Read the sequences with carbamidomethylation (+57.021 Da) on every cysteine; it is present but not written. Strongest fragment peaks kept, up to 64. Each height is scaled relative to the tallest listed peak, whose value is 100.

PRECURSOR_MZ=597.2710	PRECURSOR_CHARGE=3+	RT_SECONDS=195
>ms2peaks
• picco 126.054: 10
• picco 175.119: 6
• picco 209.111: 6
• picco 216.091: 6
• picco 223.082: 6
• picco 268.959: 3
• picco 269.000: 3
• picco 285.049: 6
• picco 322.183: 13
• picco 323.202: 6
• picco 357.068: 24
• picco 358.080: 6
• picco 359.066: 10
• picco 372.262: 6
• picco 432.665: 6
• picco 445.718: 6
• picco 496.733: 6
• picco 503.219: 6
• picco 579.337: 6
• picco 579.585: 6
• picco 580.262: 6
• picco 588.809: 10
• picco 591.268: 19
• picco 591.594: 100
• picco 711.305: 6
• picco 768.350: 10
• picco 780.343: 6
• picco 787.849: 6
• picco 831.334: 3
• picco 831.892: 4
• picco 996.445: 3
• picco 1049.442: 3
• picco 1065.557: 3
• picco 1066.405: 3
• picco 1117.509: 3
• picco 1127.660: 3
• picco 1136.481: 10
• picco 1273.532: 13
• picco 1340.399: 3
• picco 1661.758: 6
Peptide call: QSTTVHSGHSGSDTSSSK
Confidence in the match: highly likely
Modified residues: none | Formula: C69H112N24O32 | Mass error: +2.1 ppm | Matched intensity: 50% | Backbone bonds with an ion: 7 of 17 | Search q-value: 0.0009 | Observed mass: 1788.791 Da
Peaks accounted for:
ion	m/z
b10-NH3^2	503.219
p-H2O^3	591.268
p-NH3^3	591.594
y7	711.305
y8	768.350
b8-H2O	780.343
y16^2	787.849
y11	1049.442
y12	1136.481
y13	1273.532
y17	1661.758

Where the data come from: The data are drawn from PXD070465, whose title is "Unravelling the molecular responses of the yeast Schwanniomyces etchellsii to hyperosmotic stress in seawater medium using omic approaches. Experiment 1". Recorded for this sample: organism: Schwanniomyces etchellsii; strain: CECT 11406; material: yeast cells. The peptides come from proteins digested with trypsin. For these measurements the instrument was TripleTOF 6600+.